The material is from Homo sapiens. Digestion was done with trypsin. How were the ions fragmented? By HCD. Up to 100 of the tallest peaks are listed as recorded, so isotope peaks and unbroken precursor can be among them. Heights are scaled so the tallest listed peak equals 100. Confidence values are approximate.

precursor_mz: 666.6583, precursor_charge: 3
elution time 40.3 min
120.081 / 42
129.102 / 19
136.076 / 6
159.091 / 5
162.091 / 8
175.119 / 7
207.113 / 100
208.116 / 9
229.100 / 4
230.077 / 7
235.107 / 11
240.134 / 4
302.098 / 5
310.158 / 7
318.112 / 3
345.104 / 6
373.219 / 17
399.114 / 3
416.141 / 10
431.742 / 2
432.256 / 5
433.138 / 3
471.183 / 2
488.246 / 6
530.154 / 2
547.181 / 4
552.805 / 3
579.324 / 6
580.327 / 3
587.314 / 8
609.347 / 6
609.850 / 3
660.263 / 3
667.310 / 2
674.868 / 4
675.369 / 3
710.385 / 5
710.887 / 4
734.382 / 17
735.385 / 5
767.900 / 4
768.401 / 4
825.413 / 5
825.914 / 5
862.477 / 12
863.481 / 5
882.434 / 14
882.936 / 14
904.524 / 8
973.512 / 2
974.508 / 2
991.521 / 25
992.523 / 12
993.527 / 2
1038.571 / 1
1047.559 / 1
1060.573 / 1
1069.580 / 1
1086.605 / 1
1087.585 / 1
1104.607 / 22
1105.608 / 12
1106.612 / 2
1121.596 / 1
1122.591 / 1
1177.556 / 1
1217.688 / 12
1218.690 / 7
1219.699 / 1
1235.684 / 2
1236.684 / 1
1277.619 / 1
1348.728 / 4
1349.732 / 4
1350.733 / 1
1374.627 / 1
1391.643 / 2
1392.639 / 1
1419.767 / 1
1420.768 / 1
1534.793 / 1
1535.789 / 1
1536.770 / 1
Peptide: SFNDDAMLIEKFVDTPR [0.99]
PTMs: none; Theoretical neutral mass: 1996.9564 Da; Neutral mass: 1996.953 Da; Order not fixed by the main ion series: S1-F2, T15-P16
Peak labels: immonium F at 120.08 | y1 at 175.12 | a2 at 207.11 | a2 13C at 208.12 | internal ND at 230.08 | b2 at 235.11 | internal DDA at 302.10 | internal DAM at 318.11 | internal NDD at 345.10 | y3 at 373.22 | internal NDDA at 416.14 | y7(2+) at 431.74 | internal DDAM at 433.14 | y4 at 488.25 | y9(2+) at 552.81 | y5 at 587.31 | y10(2+) at 609.35 | y10(2+) 13C at 609.85 | y11(2+) at 674.87 | y11(2+) 13C at 675.37 | y12(2+) at 710.39 | y12(2+) 13C at 710.89 | y6 at 734.38 | y6 13C at 735.39 | y13(2+) at 767.90 | y13(2+) 13C at 768.40 | y14(2+) at 825.41 | y14(2+) 13C at 825.91 | y7 at 862.48 | y7 13C at 863.48 | y15(2+) at 882.43 | y15(2+) 13C at 882.94 | y8-18 at 973.51 | y8-18 13C at 974.51 | y8 at 991.52 | y8 13C at 992.52 | y8 13C2 at 993.53 | y9-17 at 1087.59 | y9 at 1104.61 | y9 13C at 1105.61 | y9 13C2 at 1106.61 | y10 at 1217.69 | y10 13C at 1218.69 | y10 13C2 at 1219.70 | y11 at 1348.73 | y11 13C at 1349.73 | y11 13C2 at 1350.73 | y12 at 1419.77 | y12 13C at 1420.77 | y13 at 1534.79 | y13 13C at 1535.79